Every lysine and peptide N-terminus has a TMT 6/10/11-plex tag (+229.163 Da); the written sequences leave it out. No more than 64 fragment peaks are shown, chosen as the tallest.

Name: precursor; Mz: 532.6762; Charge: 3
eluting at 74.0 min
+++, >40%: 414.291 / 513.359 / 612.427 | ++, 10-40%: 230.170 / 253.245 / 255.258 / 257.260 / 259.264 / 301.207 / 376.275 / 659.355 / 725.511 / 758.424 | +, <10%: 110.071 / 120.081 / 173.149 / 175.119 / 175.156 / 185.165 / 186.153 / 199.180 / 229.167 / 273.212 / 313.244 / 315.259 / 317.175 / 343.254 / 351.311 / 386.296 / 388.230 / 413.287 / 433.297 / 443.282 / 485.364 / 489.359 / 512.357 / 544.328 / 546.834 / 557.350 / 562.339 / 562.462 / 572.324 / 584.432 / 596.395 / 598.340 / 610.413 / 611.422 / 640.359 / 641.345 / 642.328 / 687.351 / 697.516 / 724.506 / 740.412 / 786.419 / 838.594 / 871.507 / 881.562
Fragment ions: 376.28 -> y(1) +K, 433.30 -> y(2) +G, 562.34 -> y(3) +E, 659.36 -> y(4) +N[Ammonia-loss], 758.42 -> y(5) +V, 871.51 -> y(6) +L, 301.21 -> b(1) +A, 414.29 -> b(2) +I, 513.36 -> b(3) +V, 612.43 -> b(4) +V, 725.51 -> b(5) +L, 838.59 -> b(6) +L, 544.33 -> y(3)-18, 641.35 -> y(4)-18, 642.33 -> y(4)-17, 740.41 -> y(5)-18, 273.21 -> a(1), 386.30 -> a(2), 485.36 -> a(3), 584.43 -> a(4), 697.52 -> a(5), 230.17 -> tag ion
Top hit: AIVVLLVN[Ammonia-loss]EGK (leaning)

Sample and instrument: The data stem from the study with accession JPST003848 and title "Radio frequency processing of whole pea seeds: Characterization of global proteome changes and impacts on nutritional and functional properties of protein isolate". The origin of the sample is Lathyrus oleraceus subsp. oleraceus. Experimental condition: material: seed protein isolate. The sample was digested using trypsin. The experiment used Q Exactive as its mass spectrometer.